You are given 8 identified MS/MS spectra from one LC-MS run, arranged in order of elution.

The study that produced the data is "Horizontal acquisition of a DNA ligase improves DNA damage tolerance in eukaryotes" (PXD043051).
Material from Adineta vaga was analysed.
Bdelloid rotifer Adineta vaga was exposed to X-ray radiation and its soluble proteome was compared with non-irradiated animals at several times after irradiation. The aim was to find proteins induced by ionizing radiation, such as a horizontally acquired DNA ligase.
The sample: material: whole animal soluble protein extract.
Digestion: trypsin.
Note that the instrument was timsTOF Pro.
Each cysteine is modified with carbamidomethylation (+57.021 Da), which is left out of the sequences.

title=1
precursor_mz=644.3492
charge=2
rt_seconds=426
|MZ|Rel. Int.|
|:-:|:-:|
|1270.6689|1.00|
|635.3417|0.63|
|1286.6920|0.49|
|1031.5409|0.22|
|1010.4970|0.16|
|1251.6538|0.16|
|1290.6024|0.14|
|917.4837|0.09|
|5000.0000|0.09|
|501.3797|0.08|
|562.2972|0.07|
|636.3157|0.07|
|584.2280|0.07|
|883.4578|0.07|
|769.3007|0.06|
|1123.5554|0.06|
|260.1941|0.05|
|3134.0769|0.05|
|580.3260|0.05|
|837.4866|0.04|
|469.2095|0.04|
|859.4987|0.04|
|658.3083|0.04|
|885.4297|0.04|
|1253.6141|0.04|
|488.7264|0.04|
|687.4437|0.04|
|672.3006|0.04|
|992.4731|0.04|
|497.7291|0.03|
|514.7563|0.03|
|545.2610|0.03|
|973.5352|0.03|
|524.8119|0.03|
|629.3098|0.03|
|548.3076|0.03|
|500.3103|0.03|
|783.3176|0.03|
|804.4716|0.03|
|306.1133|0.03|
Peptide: QKNDDADKLIK 0.99
Mods: none
Chemical formula: C54H94N16O20
Monoisotopic mass: 1286.6830 Da
Matched intensity: 38%
Backbone bonds with an ion: 7 of 10
Peak annotations: 260.1941 -> y2, 469.2095 -> b4-NH3, 501.3797 -> y4, 514.7563 -> b9++, 562.2972 -> b10-H2O++, 580.3260 -> y10++, 584.2280 -> b5-NH3, 635.3417 -> precursor-H2O++, 672.3006 -> b6, 687.4437 -> y6, 769.3007 -> b7-H2O, 917.4837 -> y8, 1010.4970 -> b9-H2O, 1031.5409 -> y9

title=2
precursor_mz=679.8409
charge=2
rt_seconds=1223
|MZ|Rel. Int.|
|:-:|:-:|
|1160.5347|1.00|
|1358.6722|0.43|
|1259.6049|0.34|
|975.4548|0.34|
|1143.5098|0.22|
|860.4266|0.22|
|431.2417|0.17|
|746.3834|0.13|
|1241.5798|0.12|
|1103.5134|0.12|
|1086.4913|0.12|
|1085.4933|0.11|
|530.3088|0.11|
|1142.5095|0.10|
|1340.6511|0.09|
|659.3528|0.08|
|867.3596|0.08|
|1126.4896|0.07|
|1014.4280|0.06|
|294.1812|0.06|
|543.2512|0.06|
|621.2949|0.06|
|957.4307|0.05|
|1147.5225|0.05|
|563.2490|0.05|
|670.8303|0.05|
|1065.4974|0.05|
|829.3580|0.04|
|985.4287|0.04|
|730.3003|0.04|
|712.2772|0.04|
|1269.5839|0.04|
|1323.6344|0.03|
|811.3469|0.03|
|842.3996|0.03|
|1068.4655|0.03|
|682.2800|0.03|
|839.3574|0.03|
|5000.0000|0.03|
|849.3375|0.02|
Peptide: VVGQDNSEVHFK 0.99
Mods: none
Chemical formula: C59H91N17O20
Monoisotopic mass: 1357.6626 Da
Matched intensity: 77%
Backbone bonds with an ion: 10 of 11
Peak annotations: 294.1812 -> y2, 431.2417 -> y3, 530.3088 -> y4, 543.2512 -> y9-H2O++, 621.2949 -> y11-H2O++, 659.3528 -> y5, 670.8303 -> precursor-H2O++, 746.3834 -> y6, 860.4266 -> y7, 975.4548 -> y8, 1065.4974 -> b10, 1085.4933 -> y9-H2O, 1086.4913 -> y9-NH3, 1103.5134 -> y9, 1143.5098 -> y10-NH3, 1160.5347 -> y10, 1259.6049 -> y11, 1358.6722 -> precursor

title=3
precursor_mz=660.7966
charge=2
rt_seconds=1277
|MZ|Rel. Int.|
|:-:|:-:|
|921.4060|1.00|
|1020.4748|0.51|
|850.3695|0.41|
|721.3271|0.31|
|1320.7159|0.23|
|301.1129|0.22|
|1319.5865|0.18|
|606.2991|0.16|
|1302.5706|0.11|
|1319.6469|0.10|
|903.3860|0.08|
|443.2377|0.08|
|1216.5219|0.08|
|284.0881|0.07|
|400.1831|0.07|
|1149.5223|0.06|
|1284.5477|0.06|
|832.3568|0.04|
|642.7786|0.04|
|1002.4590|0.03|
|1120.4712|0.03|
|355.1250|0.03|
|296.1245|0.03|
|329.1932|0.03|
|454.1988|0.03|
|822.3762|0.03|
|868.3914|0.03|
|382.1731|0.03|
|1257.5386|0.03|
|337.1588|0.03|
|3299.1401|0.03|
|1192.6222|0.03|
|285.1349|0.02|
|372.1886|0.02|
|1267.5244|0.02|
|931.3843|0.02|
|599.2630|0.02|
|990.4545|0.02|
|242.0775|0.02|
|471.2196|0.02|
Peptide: NGEVAEDYNGPR 0.99
Mods: none
Chemical formula: C54H81N17O22
Monoisotopic mass: 1319.5742 Da
Matched intensity: 70%
Backbone bonds with an ion: 8 of 11
Peak annotations: 284.0881 -> b3-NH3, 301.1129 -> b3, 329.1932 -> y3, 372.1886 -> a4, 382.1731 -> b4-H2O, 400.1831 -> b4, 443.2377 -> y4, 471.2196 -> b5, 606.2991 -> y5, 721.3271 -> y6, 832.3568 -> y7-H2O, 850.3695 -> y7, 921.4060 -> y8, 1002.4590 -> y9-H2O, 1020.4748 -> y9, 1149.5223 -> y10

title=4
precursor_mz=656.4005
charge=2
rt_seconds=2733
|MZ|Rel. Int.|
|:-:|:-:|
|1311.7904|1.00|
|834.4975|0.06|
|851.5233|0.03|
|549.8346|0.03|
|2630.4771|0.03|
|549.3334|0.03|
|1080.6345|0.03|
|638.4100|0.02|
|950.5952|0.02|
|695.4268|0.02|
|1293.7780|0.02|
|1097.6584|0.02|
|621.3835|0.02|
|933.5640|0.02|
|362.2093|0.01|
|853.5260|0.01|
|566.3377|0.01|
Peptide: TIFVGGVPRPLR 0.90
Mods: none
Chemical formula: C61H102N18O14
Monoisotopic mass: 1310.7823 Da
Matched intensity: 94%
Backbone bonds with an ion: 4 of 11
Peak annotations: 362.2093 -> b3, 549.3334 -> y10++, 549.8346 -> y10++ isotope, 621.3835 -> y5-NH3, 638.4100 -> y5, 834.4975 -> y8-NH3, 851.5233 -> y8, 933.5640 -> y9-NH3, 950.5952 -> y9, 1080.6345 -> y10-NH3, 1097.6584 -> y10, 1311.7904 -> precursor

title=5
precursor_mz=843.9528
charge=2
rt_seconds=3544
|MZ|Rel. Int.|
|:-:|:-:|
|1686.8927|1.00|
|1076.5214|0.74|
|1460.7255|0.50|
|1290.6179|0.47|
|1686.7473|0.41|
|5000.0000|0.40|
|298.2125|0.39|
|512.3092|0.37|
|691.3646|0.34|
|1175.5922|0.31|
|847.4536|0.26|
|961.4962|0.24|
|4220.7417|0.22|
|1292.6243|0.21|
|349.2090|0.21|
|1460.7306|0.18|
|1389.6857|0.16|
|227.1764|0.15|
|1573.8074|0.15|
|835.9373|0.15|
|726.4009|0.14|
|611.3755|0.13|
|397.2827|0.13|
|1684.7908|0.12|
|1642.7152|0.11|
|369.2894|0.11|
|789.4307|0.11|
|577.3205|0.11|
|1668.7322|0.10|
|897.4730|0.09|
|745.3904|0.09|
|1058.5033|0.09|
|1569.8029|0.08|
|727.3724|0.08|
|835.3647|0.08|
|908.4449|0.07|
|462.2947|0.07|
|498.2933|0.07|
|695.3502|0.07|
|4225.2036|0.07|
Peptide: ILAVDVDNGVNDITTK 0.99
Mods: none
Chemical formula: C72H123N19O27
Monoisotopic mass: 1685.8836 Da
Matched intensity: 71%
Backbone bonds with an ion: 13 of 15
Peak annotations: 227.1764 -> b2, 298.2125 -> b3, 349.2090 -> y3, 369.2894 -> a4, 397.2827 -> b4, 462.2947 -> y4, 512.3092 -> b5, 577.3205 -> y5, 611.3755 -> b6, 691.3646 -> y6, 695.3502 -> y13++, 726.4009 -> b7, 847.4536 -> y8, 897.4730 -> b9, 961.4962 -> y9, 1058.5033 -> y10-H2O, 1076.5214 -> y10, 1175.5922 -> y11, 1290.6179 -> y12, 1389.6857 -> y13, 1460.7255 -> y14, 1573.8074 -> y15, 1686.8927 -> precursor

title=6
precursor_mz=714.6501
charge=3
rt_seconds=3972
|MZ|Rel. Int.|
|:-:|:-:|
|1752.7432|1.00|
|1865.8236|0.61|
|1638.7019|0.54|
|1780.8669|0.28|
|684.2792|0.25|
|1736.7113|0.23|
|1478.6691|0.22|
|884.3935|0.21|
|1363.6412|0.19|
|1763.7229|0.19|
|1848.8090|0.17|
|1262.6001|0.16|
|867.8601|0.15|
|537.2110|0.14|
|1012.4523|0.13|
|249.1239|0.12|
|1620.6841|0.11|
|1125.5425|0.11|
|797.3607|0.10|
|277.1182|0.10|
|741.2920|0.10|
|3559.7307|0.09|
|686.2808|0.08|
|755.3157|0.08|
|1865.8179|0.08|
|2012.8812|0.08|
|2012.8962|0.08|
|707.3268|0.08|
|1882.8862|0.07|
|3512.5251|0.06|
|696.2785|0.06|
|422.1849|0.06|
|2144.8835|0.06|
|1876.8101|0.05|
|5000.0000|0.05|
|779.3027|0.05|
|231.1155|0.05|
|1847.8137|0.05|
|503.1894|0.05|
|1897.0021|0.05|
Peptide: EFINCDTHLQSIFDCSR 0.99
Mods: only the fixed ones
Chemical formula: C90H136N26O31S2
Monoisotopic mass: 2140.9306 Da
Matched intensity: 70%
Backbone bonds with an ion: 14 of 16
Peak annotations: 249.1239 -> a2, 277.1182 -> b2, 422.1849 -> y3, 503.1894 -> internal INCD, 537.2110 -> y4, 684.2792 -> y5, 779.3027 -> b6, 797.3607 -> y6, 884.3935 -> y7, 1012.4523 -> y8, 1125.5425 -> y9, 1262.6001 -> y10, 1363.6412 -> y11, 1478.6691 -> y12, 1620.6841 -> y13-H2O, 1638.7019 -> y13, 1752.7432 -> y14, 1847.8137 -> y15-H2O, 1848.8090 -> y15-NH3, 1865.8236 -> y15, 2012.8962 -> y16

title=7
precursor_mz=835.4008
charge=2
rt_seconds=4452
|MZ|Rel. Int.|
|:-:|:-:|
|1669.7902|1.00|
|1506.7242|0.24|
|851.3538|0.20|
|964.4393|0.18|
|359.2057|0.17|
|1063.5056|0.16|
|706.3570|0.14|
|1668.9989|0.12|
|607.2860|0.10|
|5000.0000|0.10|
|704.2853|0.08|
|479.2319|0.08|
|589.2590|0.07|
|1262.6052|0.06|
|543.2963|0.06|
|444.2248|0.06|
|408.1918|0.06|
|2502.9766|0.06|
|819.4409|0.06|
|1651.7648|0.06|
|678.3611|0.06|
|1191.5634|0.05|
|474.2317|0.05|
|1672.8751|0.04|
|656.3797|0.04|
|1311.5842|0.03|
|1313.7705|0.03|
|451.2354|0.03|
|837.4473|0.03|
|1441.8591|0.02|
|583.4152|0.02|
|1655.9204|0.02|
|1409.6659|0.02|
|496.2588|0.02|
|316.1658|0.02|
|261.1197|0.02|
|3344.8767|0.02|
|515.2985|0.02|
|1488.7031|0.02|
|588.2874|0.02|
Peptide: YPFAQVIFDDDPSR 0.99
Mods: none
Chemical formula: C77H108N18O24
Monoisotopic mass: 1668.7784 Da
Matched intensity: 84%
Backbone bonds with an ion: 11 of 13
Peak annotations: 316.1658 -> internal PFA, 359.2057 -> y3, 408.1918 -> b3, 444.2248 -> internal PFAQ, 451.2354 -> a4, 474.2317 -> y4, 479.2319 -> b4, 543.2963 -> internal PFAQV, 589.2590 -> y5, 607.2860 -> b5, 656.3797 -> internal PFAQVI, 678.3611 -> a6, 704.2853 -> y6, 706.3570 -> b6, 819.4409 -> b7, 851.3538 -> y7, 964.4393 -> y8, 1063.5056 -> y9, 1191.5634 -> y10, 1262.6052 -> y11, 1311.5842 -> b11, 1409.6659 -> y12, 1488.7031 -> y13-H2O, 1506.7242 -> y13, 1669.7902 -> precursor

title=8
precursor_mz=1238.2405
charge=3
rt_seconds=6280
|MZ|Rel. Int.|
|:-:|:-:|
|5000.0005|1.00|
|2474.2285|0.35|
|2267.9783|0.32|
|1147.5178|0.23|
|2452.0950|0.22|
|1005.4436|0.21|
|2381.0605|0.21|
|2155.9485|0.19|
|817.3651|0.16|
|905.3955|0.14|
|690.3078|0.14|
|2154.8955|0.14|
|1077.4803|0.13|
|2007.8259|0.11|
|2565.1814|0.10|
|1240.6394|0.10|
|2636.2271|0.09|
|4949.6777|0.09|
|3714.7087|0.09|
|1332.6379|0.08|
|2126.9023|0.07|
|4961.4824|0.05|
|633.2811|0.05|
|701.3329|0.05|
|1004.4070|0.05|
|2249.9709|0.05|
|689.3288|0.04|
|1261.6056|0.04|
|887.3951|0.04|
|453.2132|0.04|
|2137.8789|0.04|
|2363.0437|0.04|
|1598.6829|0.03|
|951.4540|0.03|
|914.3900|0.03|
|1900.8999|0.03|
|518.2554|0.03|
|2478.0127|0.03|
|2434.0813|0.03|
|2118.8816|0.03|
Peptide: YAFATFDANNDGTIDFDEFLLAIAATSQGDLDDR 0.90
Mods: none
Chemical formula: C164H238N40O59
Monoisotopic mass: 3711.6853 Da
Matched intensity: 45%
Backbone bonds with an ion: 14 of 33
Peak annotations: 453.2132 -> b4, 518.2554 -> y4, 633.2811 -> y5, 690.3078 -> y6, 701.3329 -> b6, 887.3951 -> b8, 905.3955 -> y8, 1077.4803 -> y10, 1261.6056 -> y12, 1332.6379 -> y13, 1598.6829 -> b15-H2O, 2007.8259 -> b18, 2126.9023 -> a19, 2137.8789 -> b19-NH3, 2154.8955 -> b19, 2249.9709 -> b20-H2O, 2267.9783 -> b20, 2363.0437 -> b21-H2O, 2381.0605 -> b21, 2434.0813 -> b22-H2O, 2452.0950 -> b22, 2565.1814 -> b23, 2636.2271 -> b24